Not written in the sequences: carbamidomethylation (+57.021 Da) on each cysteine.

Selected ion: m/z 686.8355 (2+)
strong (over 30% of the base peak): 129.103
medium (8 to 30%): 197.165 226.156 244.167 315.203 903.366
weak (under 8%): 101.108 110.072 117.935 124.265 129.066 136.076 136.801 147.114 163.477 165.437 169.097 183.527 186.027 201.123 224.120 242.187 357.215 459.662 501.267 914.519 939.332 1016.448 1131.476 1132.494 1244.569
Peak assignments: {"147.114": "y1", "244.167": "y2", "315.203": "y3", "501.267": "y5", "903.366": "y9", "1016.448": "y10", "1131.476": "y11", "1244.569": "y12", "242.187": "b2", "357.215": "b3", "129.103": "y1-H2O", "226.156": "y2-H2O", "101.108": "a1"}
Peptide call: KIDIGDDDADAPK
Match confidence: near certain
Competing matches: none
Mods: none
Chemical formula: C57H93N15O24
Calculated mass: 1371.6518 Da
Precursor mass error: +3.4 ppm
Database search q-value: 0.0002
Neutral mass: 1371.656 Da

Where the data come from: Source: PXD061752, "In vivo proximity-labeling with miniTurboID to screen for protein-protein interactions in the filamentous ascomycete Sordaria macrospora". Material from Sordaria macrospora was analysed. Proteolysis was carried out with trypsin. Spectra from Q Exactive HF. Multiply charged fragments may be listed at their singly charged m/z, since the data were charge-deconvoluted.